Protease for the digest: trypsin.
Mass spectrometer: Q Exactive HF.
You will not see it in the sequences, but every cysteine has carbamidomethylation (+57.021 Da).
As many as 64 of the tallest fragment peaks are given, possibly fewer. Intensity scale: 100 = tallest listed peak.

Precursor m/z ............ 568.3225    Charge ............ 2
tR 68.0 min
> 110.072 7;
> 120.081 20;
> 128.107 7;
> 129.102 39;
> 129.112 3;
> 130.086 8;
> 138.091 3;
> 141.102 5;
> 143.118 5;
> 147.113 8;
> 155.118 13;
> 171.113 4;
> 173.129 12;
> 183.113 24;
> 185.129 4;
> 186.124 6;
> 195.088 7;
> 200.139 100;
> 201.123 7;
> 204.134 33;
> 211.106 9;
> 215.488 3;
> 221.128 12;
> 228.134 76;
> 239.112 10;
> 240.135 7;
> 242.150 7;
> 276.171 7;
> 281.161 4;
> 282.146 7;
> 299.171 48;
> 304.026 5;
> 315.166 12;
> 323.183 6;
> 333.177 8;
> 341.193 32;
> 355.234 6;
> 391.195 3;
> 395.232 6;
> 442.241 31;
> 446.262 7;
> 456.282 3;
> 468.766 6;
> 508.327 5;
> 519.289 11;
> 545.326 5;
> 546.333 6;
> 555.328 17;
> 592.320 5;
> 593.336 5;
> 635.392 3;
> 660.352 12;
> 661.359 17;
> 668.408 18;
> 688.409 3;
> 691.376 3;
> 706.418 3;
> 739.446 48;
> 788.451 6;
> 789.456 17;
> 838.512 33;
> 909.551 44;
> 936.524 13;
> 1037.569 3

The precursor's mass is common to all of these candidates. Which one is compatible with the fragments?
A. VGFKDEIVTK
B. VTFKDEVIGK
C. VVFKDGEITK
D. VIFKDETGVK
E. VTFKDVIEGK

VTFKDVIEGK, option E.

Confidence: 99%
Peak labels: y1 = 147.113, y2 = 204.134, y3 = 333.177, y4 = 446.262, y5 = 545.326, y6 = 660.352, y7 = 788.451, b2 = 201.123, y1-H2O = 129.102, y1-NH3 = 130.086, y2-H2O = 186.124, y3-H2O = 315.166, b2-H2O = 183.113, a2 = 173.129, immonium F = 120.081
Likely also present: NLAVALITHGK, 2+, precursor 568.84. Ions: b2 = 228.134, b3 = 299.171, y3 = 341.193, y4 = 442.241, y5 = 555.328, y6 = 668.408, y7 = 739.446, y8 = 838.512, y9 = 909.551